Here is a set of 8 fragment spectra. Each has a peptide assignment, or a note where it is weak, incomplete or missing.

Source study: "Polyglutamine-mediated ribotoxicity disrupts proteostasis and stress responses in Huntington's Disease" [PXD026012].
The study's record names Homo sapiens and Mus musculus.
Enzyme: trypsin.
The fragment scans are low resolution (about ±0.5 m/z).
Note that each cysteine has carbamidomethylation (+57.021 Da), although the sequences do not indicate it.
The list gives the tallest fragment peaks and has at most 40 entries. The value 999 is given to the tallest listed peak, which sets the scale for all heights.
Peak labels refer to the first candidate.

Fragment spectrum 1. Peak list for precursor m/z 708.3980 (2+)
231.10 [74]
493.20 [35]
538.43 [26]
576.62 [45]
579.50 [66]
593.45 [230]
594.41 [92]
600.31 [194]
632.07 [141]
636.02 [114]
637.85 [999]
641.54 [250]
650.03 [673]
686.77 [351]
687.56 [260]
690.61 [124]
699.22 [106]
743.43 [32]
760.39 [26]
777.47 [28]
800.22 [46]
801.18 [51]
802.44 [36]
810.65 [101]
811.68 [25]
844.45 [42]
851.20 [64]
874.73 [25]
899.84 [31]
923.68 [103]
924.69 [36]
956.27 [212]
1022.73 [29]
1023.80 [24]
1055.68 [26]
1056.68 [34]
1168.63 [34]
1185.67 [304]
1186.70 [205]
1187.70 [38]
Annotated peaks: {"y2 +LV": 231.10, "y5 +HGL": 538.43, "y7 +K[Carbamyl]T": 810.65, "y8 +L": 923.68, "y9 +V": 1022.73, "y10²⁺ +E": 576.62, "b4": 493.20, "b6 +LK[Carbamyl]": 777.47, "b10": 1185.67, "b10²⁺": 593.45, "b11²⁺ +L": 650.03, "b6-NH3": 760.39, "b9-NH3": 1055.68, "b10-NH3": 1168.63, "prec-H2O²⁺": 699.22, "y7+i": 811.68, "y8+i": 924.69, "y9+i": 1023.80, "b10+i": 1186.70}
Interpretation: YTEVLK[Carbamyl]THGLLV
Est. probability: 90%
Modifications: carbamylation on K6
Source protein: Large ribosomal subunit protein uL13 (RPL13A, P40429)

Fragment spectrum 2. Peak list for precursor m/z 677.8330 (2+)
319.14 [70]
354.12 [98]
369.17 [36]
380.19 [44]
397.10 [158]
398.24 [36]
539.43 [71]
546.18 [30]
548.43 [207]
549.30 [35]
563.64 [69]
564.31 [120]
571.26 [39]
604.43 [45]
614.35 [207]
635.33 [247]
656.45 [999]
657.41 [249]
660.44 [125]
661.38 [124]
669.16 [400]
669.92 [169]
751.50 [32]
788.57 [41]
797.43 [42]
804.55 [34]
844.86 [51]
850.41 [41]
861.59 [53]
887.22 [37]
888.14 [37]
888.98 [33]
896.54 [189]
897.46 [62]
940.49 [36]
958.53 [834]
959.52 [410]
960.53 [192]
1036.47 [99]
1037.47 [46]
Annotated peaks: {"y3 +TAK": 319.14, "y6 +IGD": 604.43, "y8 +LS": 804.55, "y9 +G": 861.59, "y10 +P": 958.53, "y11²⁺ +H": 548.43, "b3 +[Carbamyl]-SEH": 397.10, "b7": 751.50, "b10 +IGD": 1036.47, "y10-H2O": 940.49, "a3": 369.17, "prec-H2O²⁺": 669.16, "b3+i": 398.24, "y10+i": 959.52, "b10+i": 1037.47}
Interpretation: [Carbamyl]-SEHPGLSIGDTAK
Est. probability: 85%
Modifications: carbamylation on the N-terminus
Source protein: High mobility group protein B2 (HMGB2, P26583)

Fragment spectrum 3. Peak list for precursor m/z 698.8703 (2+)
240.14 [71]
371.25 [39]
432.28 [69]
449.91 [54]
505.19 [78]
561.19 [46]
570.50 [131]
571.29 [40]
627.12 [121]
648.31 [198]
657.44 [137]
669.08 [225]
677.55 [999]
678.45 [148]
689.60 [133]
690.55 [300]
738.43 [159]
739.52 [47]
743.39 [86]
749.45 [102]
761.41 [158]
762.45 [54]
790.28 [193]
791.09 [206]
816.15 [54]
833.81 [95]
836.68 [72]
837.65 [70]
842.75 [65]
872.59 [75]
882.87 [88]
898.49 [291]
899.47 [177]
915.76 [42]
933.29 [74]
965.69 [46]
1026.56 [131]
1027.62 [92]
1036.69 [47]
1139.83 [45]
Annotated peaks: {"y3 +AWR": 432.28, "y5 +SE": 648.31, "y6 +L": 761.41, "y7 +H": 898.49, "y7²⁺": 449.91, "y8 +Q": 1026.56, "y9²⁺ +L": 570.50, "y10²⁺ +I": 627.12, "b3 +[Carbamyl]-TIL": 371.25, "b6 +QHL": 749.45, "b7 +S": 836.68, "b8 +E": 965.69, "b9 +A": 1036.69, "y6-H2O": 743.39, "b2-H2O": 240.14, "y6+i": 762.45, "y7+i": 899.47, "y8+i": 1027.62}
Interpretation: [Carbamyl]-TILQHLSEAWR
Est. probability: 85%
Modifications: carbamylation on the N-terminus

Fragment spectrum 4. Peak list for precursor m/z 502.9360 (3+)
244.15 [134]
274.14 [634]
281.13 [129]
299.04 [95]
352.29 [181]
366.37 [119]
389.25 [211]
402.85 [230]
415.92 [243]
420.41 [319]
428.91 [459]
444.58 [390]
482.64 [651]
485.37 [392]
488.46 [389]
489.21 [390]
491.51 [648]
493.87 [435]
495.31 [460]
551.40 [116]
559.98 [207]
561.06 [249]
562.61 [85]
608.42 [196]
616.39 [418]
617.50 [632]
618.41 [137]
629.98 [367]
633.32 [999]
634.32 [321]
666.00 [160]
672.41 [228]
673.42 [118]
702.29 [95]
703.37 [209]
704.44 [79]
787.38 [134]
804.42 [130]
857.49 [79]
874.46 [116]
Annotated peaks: {"y2 +VR": 274.14, "y5 +EDD": 633.32, "y6 +K[Carbamyl]": 804.42, "y6²⁺": 402.85, "b5": 616.39, "b6 +S": 703.37, "b6²⁺": 352.29, "b7 +K[Carbamyl]": 874.46, "b10²⁺ +EDD": 617.50, "y6-NH3": 787.38, "b7-NH3": 857.49, "b7-H2O²⁺": 428.91, "b10-H2O²⁺": 608.42, "y3 or b3": 389.25, "b9²⁺ or y9²⁺": 559.98, "y5+i": 634.32, "b6+i": 704.44}
Interpretation: KLFNLSK[Carbamyl]EDDVR
Est. probability: 90%
Modifications: carbamylation on K7

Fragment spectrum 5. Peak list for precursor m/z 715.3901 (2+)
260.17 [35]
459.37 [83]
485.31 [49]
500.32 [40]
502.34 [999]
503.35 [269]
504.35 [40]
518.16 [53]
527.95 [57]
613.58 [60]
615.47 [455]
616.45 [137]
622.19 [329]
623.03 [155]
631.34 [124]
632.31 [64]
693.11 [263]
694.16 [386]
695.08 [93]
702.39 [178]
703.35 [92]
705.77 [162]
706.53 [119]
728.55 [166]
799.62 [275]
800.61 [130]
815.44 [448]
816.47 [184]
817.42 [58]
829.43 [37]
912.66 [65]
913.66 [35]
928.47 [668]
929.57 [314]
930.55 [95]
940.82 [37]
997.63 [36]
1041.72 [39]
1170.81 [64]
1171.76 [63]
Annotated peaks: {"y4": 502.34, "y5 +I": 615.47, "y6 +I": 728.55, "y7 +A": 799.62, "y8 +I": 912.66, "y9 +E": 1041.72, "y10 +E": 1170.81, "b2 +VC": 260.17, "b4 +EE": 518.16, "b5 +I": 631.34, "b6 +A": 702.39, "b7 +I": 815.44, "b8 +I": 928.47, "y4-NH3": 485.31, "b4-H2O": 500.32, "a9": 997.63, "y4+i": 503.35, "y5+i": 616.45, "b5+i": 632.31, "b6+i": 703.35, "y7+i": 800.61, "b7+i": 816.47, "y8+i": 913.66, "b8+i": 929.57}
Interpretation: VCEEIAIIPSK[Carbamyl]K
Est. probability: 80%
Other possibilities: VCEEIAIIPSKK[Carbamyl] - 10%
The site of the modification is ambiguous.

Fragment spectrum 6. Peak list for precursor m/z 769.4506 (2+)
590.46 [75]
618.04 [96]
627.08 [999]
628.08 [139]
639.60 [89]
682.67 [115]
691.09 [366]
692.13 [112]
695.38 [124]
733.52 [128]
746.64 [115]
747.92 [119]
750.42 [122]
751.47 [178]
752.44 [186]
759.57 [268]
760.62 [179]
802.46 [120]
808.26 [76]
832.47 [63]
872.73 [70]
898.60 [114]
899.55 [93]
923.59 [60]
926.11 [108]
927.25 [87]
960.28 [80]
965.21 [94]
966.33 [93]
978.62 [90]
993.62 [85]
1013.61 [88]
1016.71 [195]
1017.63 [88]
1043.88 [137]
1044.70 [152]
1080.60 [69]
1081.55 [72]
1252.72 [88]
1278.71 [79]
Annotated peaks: {"y9": 898.60, "y10 +D": 1013.61, "y13 +PAA": 1252.72, "y13²⁺": 627.08, "y14²⁺ +E": 691.09, "b12": 1080.60, "b13²⁺ +V": 590.46, "b14 +V": 1278.71, "b9-NH3": 808.26}
Interpretation: GVEPAADGKGVVVVIK
Est. probability: 85%
Modifications: none
Source protein: Large ribosomal subunit protein eL28 (RPL28, P46779)

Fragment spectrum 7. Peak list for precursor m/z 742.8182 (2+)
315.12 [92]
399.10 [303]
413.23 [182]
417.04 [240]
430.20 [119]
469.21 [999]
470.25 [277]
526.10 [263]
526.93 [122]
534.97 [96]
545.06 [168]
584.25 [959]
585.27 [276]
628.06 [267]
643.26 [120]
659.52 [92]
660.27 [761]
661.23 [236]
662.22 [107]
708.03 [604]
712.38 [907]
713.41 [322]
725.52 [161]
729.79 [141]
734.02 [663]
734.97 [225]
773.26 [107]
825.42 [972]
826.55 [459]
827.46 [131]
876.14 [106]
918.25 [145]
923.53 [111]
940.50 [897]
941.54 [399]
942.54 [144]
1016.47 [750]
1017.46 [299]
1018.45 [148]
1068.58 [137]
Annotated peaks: none made
Interpretation: no confident match

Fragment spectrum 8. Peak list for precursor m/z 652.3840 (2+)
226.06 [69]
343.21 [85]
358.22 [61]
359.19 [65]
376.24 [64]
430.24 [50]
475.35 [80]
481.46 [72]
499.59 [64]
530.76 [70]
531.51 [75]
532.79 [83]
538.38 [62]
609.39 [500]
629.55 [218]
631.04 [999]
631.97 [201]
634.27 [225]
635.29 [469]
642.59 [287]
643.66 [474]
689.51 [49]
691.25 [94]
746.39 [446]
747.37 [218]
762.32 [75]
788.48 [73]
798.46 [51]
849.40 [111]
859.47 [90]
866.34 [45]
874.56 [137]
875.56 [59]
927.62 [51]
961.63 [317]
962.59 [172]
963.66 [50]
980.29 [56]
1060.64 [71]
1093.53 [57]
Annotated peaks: {"y3 +QTK": 376.24, "y4 +V": 475.35, "y6 +TL": 689.51, "y7 +G": 746.39, "y8 +K": 874.56, "y9 +S": 961.63, "y9²⁺": 481.46, "y10 +V": 1060.64, "y10²⁺": 530.76, "b3 +[Carbamyl]-SLV": 343.21, "b4 +S": 430.24, "y3-H2O": 358.22, "y3-NH3": 359.19, "b2-H2O": 226.06, "prec-H2O²⁺": 643.66, "y7+i": 747.37, "y8+i": 875.56, "y9+i": 962.59}
Interpretation: [Carbamyl]-SLVSKGTLVQTK
Est. probability: 85%
Modifications: carbamylation on the N-terminus